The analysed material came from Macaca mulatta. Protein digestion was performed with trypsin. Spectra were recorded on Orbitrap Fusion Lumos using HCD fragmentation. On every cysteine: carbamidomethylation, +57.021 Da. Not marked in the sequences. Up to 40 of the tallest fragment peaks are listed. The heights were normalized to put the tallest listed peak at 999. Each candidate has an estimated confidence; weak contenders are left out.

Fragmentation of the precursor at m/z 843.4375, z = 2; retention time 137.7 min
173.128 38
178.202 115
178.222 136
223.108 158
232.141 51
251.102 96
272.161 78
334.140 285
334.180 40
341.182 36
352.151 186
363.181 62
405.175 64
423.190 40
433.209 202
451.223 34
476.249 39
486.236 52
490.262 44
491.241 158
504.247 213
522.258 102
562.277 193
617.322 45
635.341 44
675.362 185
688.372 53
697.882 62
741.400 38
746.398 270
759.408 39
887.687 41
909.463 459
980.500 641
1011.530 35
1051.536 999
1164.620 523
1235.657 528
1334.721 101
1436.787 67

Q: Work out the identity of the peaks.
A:
y2 +GR	232.14
y3 +M	363.18
y4 +Q	491.24
y5 +A	562.28
y6 +L	675.36
y7 +A	746.40
y8 +Y	909.46
y9 +A	980.50
y10 +A	1051.54
y11 +I	1164.62
y12 +A	1235.66
y13 +V	1334.72
b2 +SY	251.10
b3 +T	352.15
b4 +V	451.22
b5 +A	522.26
b6 +I	635.34
b3-H2O	334.14
b4-H2O	433.21
b5-H2O	504.25
b7-H2O	688.37
b8-H2O	759.41
a2	223.11
int TVA	272.16

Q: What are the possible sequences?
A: SYTVAIAAYALAQMGR (confidence 99%)

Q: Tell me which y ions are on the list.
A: y2, y3, y4, y5, y6, y7, y8, y9, y10, y11, y12 and y13.

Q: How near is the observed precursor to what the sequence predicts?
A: The theoretical m/z is 843.4376, which gives an error of -0.1 ppm.

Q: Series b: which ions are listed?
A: b2, b3, b4, b5 and b6.

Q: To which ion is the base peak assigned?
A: The peak at m/z 1051.536 comes from y10, that is, the last 10 residues (AAYALAQMGR), charge 1+.